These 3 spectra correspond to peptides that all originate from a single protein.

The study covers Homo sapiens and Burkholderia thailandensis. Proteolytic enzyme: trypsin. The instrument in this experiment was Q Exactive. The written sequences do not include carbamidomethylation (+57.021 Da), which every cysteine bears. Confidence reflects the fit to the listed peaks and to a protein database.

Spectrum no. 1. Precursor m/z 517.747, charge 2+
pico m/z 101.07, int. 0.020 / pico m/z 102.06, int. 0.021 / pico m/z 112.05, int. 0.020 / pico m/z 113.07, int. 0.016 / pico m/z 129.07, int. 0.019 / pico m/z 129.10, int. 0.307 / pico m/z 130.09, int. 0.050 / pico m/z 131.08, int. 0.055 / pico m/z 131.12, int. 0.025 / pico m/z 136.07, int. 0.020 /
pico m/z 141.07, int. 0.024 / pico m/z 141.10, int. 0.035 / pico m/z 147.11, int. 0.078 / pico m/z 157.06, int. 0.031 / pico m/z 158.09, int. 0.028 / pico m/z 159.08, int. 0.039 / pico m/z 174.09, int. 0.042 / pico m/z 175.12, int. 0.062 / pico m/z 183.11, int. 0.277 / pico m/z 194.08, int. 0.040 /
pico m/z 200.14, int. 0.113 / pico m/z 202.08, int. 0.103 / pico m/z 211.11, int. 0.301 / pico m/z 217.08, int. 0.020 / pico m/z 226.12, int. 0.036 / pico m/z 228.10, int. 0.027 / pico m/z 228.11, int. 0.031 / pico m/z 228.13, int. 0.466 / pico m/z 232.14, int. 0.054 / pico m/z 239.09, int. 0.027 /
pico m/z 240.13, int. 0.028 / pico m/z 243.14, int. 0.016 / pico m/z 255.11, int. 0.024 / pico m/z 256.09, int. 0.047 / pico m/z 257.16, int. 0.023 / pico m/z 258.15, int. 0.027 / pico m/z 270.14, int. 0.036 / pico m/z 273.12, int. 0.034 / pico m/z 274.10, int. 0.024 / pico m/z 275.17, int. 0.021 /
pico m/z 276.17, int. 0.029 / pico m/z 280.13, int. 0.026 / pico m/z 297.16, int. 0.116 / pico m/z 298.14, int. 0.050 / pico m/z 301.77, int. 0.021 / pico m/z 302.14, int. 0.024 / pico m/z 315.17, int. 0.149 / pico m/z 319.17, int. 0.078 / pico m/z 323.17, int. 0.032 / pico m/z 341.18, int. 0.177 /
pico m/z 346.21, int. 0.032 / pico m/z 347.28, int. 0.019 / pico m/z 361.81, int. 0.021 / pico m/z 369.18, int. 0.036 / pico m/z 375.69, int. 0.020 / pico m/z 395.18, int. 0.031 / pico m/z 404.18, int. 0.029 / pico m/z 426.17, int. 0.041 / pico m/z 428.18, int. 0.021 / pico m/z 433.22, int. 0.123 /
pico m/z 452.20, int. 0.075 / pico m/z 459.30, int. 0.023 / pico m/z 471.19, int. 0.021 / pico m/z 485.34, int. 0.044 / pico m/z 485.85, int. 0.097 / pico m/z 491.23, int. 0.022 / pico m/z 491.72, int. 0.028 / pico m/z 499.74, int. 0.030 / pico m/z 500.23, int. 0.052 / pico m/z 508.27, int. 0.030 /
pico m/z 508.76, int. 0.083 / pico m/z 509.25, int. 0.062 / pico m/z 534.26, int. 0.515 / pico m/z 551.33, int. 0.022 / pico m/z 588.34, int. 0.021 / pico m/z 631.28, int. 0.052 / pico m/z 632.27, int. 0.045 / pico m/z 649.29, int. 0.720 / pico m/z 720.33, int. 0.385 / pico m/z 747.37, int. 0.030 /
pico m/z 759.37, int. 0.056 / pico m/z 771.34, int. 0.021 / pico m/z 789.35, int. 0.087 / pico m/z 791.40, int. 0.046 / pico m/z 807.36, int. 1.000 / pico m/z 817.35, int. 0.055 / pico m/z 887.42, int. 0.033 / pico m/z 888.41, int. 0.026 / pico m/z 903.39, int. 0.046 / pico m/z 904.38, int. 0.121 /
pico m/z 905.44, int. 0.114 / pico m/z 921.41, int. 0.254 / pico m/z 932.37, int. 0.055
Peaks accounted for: 175.12 y1 +R, 232.14 y2 +G, 319.17 y3 +S, 433.22 y4 +N, 534.26 y5 +T, 649.29 y6 +D, 720.33 y7 +A, 807.36 y8 +S, 404.18 y8++, 921.41 y9 +N, 228.13 b2 +LN, 315.17 b3 +S, 158.09 y1-NH3, 302.14 y3-NH3, 631.28 y6-H2O, 632.27 y6-NH3, 789.35 y8-H2O, 395.18 y8-H2O++, 903.39 y9-H2O, 904.38 y9-NH3, 452.20 y9-H2O++, 211.11 b2-NH3, 297.16 b3-H2O, 298.14 b3-NH3, 369.18 b4-NH3, 200.14 a2, 131.08 SA-CO internal, 141.07 SA-H2O internal, 159.08 SA internal, 174.09 NS-CO internal, 202.08 NS internal, 217.08 DT internal, 255.11 NSA-H2O internal, 256.09 SAD-H2O internal, 273.12 NSA internal, 274.10 SAD internal
Best hit: LNSADTNSGR (0.99)

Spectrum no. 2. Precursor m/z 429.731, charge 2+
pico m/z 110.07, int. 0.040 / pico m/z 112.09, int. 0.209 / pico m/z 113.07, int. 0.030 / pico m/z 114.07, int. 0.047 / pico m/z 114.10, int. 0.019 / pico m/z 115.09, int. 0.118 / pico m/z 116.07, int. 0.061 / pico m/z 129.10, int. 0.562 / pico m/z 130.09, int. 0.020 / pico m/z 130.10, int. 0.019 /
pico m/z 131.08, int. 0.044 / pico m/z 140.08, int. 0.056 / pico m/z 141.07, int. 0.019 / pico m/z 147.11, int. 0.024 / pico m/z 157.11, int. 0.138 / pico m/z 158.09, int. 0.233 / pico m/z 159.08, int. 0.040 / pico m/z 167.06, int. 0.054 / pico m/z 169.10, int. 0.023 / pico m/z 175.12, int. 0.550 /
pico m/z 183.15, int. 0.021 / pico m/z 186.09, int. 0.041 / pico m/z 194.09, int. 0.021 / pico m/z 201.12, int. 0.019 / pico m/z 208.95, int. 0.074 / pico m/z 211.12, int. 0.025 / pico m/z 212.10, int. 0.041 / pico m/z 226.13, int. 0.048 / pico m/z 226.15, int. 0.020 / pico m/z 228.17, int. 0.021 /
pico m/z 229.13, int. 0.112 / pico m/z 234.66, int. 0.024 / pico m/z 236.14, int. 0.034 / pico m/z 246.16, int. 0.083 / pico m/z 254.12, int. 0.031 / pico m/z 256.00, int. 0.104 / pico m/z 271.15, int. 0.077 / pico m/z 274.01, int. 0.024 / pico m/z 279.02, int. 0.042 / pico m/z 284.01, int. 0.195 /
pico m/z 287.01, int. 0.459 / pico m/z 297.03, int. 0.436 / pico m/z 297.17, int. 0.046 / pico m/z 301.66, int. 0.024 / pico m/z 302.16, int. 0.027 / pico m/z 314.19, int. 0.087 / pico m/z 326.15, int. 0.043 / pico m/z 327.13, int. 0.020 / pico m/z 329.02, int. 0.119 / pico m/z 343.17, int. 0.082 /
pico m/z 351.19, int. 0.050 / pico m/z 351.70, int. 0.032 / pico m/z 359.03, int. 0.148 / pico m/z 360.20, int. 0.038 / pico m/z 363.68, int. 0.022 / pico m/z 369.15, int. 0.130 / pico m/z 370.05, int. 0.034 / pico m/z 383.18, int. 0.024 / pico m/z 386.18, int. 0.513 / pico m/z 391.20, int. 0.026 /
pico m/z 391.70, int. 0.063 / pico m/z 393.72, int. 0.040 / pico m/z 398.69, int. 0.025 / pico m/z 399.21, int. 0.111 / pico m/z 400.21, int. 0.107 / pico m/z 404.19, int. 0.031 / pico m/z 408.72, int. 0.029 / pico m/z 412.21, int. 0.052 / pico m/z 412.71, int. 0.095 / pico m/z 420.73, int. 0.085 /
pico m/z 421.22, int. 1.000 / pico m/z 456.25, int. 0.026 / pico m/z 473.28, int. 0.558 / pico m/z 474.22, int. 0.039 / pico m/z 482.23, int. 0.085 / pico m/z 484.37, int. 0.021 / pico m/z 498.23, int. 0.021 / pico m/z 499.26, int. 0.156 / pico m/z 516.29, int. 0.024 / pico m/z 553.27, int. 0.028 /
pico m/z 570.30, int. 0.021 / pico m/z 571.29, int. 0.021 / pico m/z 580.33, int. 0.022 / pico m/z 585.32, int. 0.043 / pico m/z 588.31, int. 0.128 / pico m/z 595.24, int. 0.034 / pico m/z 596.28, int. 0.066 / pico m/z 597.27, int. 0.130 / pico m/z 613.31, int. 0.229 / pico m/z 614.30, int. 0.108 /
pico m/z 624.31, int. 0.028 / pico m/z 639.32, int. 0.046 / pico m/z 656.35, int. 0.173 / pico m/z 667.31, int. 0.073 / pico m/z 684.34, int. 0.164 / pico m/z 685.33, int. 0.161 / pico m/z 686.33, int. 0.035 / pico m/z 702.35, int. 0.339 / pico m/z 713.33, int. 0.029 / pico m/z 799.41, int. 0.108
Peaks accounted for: 175.12 y1 +R, 246.16 y2 +A, 360.20 y3 +N, 473.28 y4 +L, 588.31 y5 +D, 702.35 y6 +N, 271.15 b2 +RN, 386.18 b3 +D, 499.26 b4 +L, 613.31 b5 +N, 684.34 b6 +A, 157.11 y1-H2O, 158.09 y1-NH3, 229.13 y2-NH3, 343.17 y3-NH3, 456.25 y4-NH3, 570.30 y5-H2O, 571.29 y5-NH3, 685.33 y6-NH3, 254.12 b2-NH3, 369.15 b3-NH3, 482.23 b4-NH3, 596.28 b5-NH3, 667.31 b6-NH3, 656.35 a6, 420.73 parent-H2O++, 421.22 parent-NH3++, 186.09 NA internal, 112.09 imm. R-NH3
Best hit: RNDLNAR (0.99)

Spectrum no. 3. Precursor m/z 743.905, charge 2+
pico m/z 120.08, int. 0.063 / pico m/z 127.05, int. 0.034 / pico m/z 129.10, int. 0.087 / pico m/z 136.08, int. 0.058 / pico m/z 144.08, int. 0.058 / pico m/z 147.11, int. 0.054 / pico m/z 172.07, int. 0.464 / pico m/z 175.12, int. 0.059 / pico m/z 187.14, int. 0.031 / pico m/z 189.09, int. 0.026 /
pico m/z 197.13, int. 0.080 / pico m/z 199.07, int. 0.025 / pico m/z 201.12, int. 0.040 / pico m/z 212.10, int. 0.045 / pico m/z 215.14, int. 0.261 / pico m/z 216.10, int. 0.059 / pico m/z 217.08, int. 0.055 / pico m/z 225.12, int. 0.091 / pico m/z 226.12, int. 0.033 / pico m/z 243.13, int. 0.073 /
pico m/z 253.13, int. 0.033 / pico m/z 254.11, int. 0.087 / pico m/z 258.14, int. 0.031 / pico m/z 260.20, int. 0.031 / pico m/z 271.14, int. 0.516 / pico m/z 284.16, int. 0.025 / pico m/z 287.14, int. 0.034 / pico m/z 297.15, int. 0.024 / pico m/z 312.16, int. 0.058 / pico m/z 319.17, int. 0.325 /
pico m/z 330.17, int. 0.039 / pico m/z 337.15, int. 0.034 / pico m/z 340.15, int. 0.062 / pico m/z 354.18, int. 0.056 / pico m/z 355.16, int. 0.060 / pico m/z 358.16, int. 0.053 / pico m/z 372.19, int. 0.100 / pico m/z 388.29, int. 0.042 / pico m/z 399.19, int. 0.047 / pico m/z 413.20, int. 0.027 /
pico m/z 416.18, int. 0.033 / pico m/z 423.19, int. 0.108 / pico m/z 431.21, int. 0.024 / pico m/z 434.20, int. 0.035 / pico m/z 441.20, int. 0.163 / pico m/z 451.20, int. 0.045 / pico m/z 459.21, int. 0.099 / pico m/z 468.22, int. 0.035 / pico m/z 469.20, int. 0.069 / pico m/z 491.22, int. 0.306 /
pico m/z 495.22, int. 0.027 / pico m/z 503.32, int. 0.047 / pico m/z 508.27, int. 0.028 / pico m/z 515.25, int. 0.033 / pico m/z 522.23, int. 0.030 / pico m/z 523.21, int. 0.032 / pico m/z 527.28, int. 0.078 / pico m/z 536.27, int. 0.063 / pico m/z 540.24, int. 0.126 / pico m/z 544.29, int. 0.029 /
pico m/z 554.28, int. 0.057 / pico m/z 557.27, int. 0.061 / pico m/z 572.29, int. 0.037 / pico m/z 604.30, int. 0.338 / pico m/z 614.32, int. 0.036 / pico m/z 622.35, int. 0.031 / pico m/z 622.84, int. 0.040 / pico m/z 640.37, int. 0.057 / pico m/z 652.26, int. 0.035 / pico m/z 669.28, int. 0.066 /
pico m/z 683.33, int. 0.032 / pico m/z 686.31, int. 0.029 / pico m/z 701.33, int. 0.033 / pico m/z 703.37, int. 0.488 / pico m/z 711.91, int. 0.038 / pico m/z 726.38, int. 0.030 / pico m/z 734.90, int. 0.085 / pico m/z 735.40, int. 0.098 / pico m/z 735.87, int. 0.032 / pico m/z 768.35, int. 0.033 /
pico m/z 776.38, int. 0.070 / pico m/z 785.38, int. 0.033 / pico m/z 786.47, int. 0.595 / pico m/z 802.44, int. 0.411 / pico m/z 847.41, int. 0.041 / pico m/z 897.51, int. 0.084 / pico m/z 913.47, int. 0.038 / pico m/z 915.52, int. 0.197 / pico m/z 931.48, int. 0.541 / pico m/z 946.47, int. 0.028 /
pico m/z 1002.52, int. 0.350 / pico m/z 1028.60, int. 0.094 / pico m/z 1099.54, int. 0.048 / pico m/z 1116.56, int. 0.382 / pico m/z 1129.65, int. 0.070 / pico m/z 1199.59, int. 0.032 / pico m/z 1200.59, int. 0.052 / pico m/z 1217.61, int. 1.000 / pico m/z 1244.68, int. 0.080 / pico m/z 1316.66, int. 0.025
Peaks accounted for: 147.11 y1 +K, 260.20 y2 +L, 388.29 y3 +K, 503.32 y4 +D, 786.47 y7 +PSV, 915.52 y8 +E, 1028.60 y9 +L, 1129.65 y10 +T, 1244.68 y11 +D, 622.84 y11++, 243.13 b2 +EL, 358.16 b3 +D, 459.21 b4 +T, 572.29 b5 +L, 701.33 b6 +E, 614.32 b11++, 129.10 y1-H2O, 897.51 y8-H2O, 225.12 b2-H2O, 340.15 b3-H2O, 441.20 b4-H2O, 554.28 b5-H2O, 683.33 b6-H2O, 215.14 a2, 330.17 a3, 431.21 a4, 734.90 parent-H2O++, 735.40 parent-NH3++, 284.16 PSV internal, 399.19 PSVD internal, 413.20 EPSV internal, 527.28 PSVDK internal, 640.37 PSVDKL internal
Best hit: ELDTLEPSVDKLK (0.99)

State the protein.
PspA/IM30 family protein (C7S16_1101, A0AAW9D4S7, Burkholderia thailandensis).

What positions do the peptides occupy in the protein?
ELDTLEPSVDKLK (107-119), RNDLNAR (129-135), LNSADTNSGR (186-195).

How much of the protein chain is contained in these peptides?
Of the 220 residues in the protein, the peptides cover 30, or 14%.